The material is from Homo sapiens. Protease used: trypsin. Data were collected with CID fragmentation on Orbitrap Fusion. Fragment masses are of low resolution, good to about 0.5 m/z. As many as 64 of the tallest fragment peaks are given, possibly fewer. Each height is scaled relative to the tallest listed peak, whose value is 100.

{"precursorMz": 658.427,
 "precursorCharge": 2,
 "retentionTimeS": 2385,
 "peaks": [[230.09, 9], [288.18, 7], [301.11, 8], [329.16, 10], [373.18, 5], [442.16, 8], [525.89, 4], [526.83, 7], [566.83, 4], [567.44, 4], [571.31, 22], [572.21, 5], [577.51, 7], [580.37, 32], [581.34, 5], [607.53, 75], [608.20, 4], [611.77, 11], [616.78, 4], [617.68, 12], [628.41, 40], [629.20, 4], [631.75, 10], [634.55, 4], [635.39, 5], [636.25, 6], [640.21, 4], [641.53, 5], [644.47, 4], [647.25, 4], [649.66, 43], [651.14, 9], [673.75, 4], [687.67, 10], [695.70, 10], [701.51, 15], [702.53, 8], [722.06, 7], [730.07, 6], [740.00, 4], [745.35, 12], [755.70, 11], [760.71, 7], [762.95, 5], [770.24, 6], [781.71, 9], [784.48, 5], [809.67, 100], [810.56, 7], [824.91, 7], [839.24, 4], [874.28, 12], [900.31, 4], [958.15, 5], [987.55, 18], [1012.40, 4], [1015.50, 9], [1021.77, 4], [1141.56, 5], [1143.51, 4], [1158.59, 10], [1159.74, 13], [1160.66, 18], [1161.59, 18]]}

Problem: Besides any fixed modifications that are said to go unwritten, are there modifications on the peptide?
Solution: Yes, it is modified: a TMT 6/10/11-plex tag on the N-terminus and a TMT 6/10/11-plex tag on K6.

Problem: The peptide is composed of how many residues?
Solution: Residues: 7.

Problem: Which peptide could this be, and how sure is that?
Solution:
#1 [TMT6plex]-VIENVK[TMT6plex]R - 98%

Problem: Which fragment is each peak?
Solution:
| m/z | ion |
|---|---|
| 649.66 | precursor-H2O++ |
| 571.31 | b(3)+ |
| 987.55 | y(6)+ |
| 745.35 | y(4)+ |
| 329.16 | b(1)+ |
| 301.11 | a(1)+ |
| 442.16 | b(2)+ |
| 572.21 | b(3)+ 13C |
| 1141.56 | b(6)+ |
| 373.18 | y(4)++ |
| 784.48 | b(5)+ |

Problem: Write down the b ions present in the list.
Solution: b1, b2, b3, b5 and b6.

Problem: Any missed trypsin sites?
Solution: 1 skipped, after K6.